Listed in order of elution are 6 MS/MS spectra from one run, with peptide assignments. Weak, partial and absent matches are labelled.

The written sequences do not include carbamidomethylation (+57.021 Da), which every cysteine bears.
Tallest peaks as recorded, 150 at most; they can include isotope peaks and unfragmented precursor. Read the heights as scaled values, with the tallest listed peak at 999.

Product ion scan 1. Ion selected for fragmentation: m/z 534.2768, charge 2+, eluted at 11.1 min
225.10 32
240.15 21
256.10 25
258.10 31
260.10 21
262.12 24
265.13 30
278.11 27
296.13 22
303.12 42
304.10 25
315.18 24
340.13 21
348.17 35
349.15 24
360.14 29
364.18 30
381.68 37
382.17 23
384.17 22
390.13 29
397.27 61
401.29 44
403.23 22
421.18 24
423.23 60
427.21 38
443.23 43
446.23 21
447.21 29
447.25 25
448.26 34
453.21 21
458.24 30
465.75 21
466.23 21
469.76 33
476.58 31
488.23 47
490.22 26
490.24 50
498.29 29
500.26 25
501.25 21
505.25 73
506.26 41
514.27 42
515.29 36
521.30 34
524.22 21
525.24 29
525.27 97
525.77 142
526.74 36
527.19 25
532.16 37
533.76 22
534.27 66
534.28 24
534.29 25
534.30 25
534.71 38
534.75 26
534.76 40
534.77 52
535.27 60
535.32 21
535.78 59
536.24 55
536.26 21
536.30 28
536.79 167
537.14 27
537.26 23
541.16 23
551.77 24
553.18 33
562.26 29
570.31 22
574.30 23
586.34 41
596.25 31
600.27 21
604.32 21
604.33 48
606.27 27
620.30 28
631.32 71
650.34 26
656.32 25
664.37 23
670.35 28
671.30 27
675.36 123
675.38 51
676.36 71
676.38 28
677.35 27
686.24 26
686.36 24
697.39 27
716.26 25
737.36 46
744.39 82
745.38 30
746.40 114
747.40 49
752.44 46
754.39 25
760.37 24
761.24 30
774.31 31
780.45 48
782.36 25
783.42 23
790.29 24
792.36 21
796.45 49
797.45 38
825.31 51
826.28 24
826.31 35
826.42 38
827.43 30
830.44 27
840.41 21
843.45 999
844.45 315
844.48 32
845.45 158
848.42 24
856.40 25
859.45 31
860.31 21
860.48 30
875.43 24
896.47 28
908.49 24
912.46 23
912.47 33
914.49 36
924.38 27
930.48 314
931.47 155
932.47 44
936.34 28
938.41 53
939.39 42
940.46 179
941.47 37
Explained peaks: b2 225.10, b8-H2O++ 381.68, b9++ 447.21, y9++ 465.75, y4-NH3 488.23, y4 505.25, parent-H2O++ 525.27, parent-NH3++ 525.77, parent++ 534.28, y5 604.33, y6 675.36, y6 13C 676.36, y7 746.40, y7 13C 747.40, y8-NH3 826.42, y8-NH3 13C 827.43, y8 843.45, y8 13C 844.45, y8 13C2 845.45, b9-H2O 875.43, y9-H2O 912.47, y9 930.48
Possible identities:
#1 HSPAAVCGLR | confident
Modified residues: only the fixed ones

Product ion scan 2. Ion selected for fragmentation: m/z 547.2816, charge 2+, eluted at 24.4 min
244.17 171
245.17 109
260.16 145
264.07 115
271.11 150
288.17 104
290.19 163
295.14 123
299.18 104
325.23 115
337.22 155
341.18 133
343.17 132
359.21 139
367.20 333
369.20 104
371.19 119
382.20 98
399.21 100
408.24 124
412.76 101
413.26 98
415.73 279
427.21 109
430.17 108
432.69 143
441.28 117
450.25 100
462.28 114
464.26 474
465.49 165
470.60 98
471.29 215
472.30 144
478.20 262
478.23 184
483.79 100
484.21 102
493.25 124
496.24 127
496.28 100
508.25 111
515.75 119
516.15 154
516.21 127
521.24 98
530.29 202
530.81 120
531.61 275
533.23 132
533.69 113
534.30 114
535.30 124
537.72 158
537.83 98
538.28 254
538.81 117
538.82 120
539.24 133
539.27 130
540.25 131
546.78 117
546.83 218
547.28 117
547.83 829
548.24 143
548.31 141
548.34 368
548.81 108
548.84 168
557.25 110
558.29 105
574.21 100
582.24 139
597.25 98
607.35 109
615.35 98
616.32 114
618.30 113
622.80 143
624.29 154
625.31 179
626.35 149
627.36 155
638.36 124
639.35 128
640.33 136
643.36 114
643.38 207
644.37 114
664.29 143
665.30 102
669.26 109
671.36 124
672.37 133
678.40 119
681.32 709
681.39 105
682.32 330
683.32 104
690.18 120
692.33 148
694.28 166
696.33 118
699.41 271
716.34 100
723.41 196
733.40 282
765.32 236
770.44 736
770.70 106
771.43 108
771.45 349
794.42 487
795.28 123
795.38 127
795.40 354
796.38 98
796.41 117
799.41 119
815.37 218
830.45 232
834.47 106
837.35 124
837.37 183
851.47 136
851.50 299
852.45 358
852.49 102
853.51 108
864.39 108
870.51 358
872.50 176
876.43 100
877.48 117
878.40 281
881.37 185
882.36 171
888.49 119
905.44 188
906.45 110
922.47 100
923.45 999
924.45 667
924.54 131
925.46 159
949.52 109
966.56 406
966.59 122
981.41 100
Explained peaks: y3 367.20, y4-H2O 478.23, y4 496.24, parent-H2O++ 538.28, parent++ 547.28, y5 624.29, y6-NH3 664.29, y6 681.32, y6 13C 682.32, y6 13C2 683.32, y7 794.42, y8-H2O 905.44, y8-H2O 13C 906.45, y8 923.45, y8 13C 924.45, y8 13C2 925.46
Possible identities:
#1 AVELGQEYGK | fairly confident
Modified residues: none

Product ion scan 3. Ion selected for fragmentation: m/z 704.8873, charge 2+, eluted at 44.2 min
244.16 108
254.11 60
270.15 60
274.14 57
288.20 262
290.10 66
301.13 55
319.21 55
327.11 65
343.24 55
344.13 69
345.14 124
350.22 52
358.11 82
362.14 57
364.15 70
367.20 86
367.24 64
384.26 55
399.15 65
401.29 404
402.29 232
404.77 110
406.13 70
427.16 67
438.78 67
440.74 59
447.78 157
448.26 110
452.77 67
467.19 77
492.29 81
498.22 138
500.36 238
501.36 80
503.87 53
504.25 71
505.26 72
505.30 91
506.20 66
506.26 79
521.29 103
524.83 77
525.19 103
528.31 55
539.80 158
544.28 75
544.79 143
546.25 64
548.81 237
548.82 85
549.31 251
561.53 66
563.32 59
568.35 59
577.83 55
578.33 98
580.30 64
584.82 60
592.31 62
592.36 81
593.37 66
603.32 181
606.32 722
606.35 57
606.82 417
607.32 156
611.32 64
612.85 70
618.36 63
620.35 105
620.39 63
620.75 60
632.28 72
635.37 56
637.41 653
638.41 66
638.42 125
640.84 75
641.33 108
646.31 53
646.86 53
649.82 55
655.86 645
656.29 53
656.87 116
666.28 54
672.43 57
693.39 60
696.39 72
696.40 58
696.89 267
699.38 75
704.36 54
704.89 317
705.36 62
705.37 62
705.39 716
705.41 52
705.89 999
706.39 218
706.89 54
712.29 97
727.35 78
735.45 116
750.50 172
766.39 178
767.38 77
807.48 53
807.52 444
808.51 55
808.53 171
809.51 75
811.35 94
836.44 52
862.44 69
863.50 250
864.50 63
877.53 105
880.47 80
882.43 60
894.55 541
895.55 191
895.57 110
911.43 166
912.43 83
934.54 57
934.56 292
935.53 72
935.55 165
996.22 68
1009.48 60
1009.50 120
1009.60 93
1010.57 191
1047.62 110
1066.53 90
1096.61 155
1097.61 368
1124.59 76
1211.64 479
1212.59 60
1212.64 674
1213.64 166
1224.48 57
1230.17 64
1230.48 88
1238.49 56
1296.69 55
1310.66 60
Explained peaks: b3-H2O 344.13, b3 362.14, b5 546.25, y5 593.37, y7 735.45, y8 863.50, y9 934.54, y10 1047.62, b10 1066.53
Possible identities:
#1 ETMLAQAAIHVPK | leaning
Probably mixed in: VVDSDSGLHVILR, 2+, precursor 705.39. Ions: y2 288.20, y5 637.41, y6 750.50, y7 807.52, y8 894.55, y10 1096.61

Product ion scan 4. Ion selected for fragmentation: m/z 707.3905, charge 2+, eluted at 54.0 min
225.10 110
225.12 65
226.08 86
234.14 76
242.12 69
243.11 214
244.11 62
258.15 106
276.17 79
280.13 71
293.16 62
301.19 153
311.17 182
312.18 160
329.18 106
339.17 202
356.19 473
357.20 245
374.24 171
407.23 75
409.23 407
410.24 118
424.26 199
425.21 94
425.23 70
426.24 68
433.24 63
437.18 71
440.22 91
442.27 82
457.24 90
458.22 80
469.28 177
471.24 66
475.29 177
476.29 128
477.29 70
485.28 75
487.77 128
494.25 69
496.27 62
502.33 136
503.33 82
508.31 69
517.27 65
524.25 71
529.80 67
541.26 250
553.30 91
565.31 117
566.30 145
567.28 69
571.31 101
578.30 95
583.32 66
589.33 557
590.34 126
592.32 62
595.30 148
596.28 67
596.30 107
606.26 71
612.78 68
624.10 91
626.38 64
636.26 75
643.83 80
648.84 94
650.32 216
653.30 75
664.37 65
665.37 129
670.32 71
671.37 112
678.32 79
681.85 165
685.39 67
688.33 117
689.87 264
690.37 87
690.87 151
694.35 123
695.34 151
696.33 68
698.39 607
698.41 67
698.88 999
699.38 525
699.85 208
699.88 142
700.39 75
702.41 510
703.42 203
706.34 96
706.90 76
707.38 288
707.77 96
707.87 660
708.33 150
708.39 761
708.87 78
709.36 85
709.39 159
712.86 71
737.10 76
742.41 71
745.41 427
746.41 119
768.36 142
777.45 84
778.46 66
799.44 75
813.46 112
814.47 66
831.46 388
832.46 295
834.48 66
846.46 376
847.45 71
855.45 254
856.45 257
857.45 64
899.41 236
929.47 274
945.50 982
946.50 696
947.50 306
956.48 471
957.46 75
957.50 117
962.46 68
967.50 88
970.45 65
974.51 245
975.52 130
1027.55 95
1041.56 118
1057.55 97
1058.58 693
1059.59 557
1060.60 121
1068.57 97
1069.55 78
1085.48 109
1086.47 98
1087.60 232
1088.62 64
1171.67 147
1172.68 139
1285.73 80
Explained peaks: b2-H2O 225.10, b2 243.11, b2 13C 244.11, LNT-H2O internal 311.17, LNT internal 329.18, b3-NH3 339.17, b3 356.19, b3 13C 357.20, y4 374.24, y8-H2O++ 407.23, ELNT internal 458.22, b4 469.28, y5 475.29, b5-H2O 565.31, b5-NH3 566.30, b5 583.32, y6 589.33, y6 13C 590.34, y7-NH3 685.39, b6-H2O 694.35, b6-NH3 695.34, parent-H2O++ 698.39, parent-NH3++ 698.88, parent-NH3++ 13C 699.38, parent-NH3++ 13C2 699.88, parent-NH3++ 13C3 700.39, y7 702.41, y7 13C 703.42, y8-H2O 813.46, y8-H2O 13C 814.47, y8 831.46, y8 13C 832.46, y9 945.50, y9 13C 946.50, y9 13C2 947.50, y10-NH3 1041.56, y10 1058.58, y10 13C 1059.59, y11 1171.67, y11 13C 1172.68, y12 1285.73
Possible identities:
#1 QNILNELNTAGVK | fairly confident
#2 QNILNELNSAGIK | doubtful
Another sequence also explains some of the peaks.
Modified residues: none

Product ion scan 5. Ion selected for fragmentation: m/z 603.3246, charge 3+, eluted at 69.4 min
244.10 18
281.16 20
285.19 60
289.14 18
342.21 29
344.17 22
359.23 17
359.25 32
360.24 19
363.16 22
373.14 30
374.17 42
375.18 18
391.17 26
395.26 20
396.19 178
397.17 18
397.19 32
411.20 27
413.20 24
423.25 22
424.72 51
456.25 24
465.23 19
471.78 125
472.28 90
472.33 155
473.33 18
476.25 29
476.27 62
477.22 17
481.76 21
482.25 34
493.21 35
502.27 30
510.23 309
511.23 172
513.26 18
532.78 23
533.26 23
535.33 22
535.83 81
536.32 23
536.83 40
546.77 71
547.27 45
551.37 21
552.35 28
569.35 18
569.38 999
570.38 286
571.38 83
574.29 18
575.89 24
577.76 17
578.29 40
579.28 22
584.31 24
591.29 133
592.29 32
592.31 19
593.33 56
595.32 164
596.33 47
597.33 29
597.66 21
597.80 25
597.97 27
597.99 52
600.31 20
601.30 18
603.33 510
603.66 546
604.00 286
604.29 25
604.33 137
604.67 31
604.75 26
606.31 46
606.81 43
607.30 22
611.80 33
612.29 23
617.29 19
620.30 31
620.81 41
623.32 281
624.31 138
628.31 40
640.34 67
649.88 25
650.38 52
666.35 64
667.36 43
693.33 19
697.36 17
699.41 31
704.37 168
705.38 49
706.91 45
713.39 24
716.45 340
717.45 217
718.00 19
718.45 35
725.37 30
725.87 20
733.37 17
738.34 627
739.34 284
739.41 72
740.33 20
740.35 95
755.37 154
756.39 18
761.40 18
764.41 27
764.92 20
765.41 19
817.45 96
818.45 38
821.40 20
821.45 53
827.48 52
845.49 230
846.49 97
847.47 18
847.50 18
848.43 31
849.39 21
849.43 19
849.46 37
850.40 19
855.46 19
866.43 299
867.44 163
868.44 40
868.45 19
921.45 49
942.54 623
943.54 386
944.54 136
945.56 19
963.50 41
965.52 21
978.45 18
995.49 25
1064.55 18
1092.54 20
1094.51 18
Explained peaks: -
Possible identities: no confident match

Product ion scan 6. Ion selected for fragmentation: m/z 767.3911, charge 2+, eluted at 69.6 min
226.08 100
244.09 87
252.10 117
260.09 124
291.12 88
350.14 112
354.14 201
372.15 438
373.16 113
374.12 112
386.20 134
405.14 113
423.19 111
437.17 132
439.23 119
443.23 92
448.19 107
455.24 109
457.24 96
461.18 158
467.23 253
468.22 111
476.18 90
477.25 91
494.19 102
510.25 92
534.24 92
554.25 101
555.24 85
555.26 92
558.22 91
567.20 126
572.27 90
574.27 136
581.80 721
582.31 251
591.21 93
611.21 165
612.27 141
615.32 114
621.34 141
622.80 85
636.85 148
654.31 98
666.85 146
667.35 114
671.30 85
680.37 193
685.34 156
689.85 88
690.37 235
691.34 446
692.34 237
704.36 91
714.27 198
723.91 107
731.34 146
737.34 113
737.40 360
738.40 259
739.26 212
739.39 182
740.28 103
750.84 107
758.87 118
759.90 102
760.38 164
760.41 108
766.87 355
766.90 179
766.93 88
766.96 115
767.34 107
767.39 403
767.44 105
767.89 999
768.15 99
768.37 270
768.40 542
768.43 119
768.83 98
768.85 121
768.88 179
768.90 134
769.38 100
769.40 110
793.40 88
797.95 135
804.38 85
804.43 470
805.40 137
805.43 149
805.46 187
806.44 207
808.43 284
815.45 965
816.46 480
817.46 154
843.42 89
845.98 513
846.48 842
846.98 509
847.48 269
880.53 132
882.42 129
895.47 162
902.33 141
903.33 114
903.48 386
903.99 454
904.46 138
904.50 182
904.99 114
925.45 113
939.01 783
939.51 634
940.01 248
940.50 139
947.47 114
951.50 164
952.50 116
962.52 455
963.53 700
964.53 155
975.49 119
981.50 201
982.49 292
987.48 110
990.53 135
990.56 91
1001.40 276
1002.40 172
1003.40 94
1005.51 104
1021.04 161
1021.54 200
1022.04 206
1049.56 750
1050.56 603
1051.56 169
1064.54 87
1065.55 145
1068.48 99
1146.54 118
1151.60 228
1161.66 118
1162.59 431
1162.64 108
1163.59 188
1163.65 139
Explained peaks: b2-H2O 226.08, b2 244.09, b3-H2O 354.14, b3 372.15, b3 13C 373.16, b4-H2O 467.23, b4-NH3 468.22, b5-H2O 554.25, b5-NH3 555.24, b5 572.27, y11-H2O++ 636.85, y7 815.45, y7 13C 816.46, y7 13C2 817.46, y8 962.52, y9 1049.56, y9 13C 1050.56, y9 13C2 1051.56, y10 1162.64, y10 13C 1163.65
Possible identities:
#1 ENQISFPDELLTK | leaning

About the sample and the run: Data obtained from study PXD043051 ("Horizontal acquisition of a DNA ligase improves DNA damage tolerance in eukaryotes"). The origin of the sample is Adineta vaga. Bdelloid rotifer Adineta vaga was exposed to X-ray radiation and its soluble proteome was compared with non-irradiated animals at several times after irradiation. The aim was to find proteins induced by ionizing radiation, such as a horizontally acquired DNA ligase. The sample: material: whole animal soluble protein extract. Digest: trypsin. The data come from timsTOF Pro.